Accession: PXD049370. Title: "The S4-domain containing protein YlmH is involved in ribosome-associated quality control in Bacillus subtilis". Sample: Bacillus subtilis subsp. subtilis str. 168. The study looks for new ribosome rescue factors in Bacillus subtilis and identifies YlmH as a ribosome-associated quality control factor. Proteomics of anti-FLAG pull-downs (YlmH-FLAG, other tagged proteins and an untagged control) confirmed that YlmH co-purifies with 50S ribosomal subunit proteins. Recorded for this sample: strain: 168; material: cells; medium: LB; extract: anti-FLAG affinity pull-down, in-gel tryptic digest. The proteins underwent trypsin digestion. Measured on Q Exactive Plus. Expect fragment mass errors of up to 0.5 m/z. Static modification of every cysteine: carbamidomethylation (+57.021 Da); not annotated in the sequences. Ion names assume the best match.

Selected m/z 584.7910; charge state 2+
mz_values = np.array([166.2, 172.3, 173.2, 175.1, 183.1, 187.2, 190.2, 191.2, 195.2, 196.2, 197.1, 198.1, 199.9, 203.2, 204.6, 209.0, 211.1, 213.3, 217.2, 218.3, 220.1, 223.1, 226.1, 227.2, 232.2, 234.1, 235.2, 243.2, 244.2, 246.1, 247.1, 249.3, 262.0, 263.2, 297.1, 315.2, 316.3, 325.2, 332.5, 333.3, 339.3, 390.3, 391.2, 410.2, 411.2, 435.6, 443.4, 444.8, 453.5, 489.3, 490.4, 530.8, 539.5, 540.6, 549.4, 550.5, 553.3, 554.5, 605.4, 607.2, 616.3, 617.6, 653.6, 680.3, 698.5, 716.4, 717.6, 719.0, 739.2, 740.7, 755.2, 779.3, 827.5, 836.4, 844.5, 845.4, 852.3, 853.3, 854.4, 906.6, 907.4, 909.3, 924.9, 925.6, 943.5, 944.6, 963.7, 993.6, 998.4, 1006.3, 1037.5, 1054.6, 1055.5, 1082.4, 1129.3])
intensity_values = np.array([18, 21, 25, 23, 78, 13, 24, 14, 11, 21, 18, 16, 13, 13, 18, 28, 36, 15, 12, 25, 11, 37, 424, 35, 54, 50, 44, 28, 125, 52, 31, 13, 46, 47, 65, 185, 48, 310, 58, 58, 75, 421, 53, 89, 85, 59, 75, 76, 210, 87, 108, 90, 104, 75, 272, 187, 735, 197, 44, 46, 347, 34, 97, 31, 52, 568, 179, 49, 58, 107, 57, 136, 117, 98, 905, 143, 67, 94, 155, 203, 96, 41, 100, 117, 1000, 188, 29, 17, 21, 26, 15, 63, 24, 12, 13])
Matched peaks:
- 943.5: y8
- 844.5: y7
- 553.3: y5
- 716.4: y6
- 226.1: b2
- 390.3: y4
- 616.3: b5
- 325.2: b3
- 453.5: b4
- 944.6: y8 isotope
- 315.2: y3-H2O
- 717.6: y6 isotope
- 845.4: y7 isotope
- 779.3: b6
- 827.5: y7-NH3
- 925.6: y8-H2O
- 836.4: b7
- 1054.6: y9-NH3
- 333.3: y3
- 232.2: y2
- 391.2: y4 isotope
- 698.5: y6-H2O
- 1055.5: y9-NH3 isotope
- 175.1: y1
Potential peptides:
  (+26.02)-AQVQYYGTGR (80%)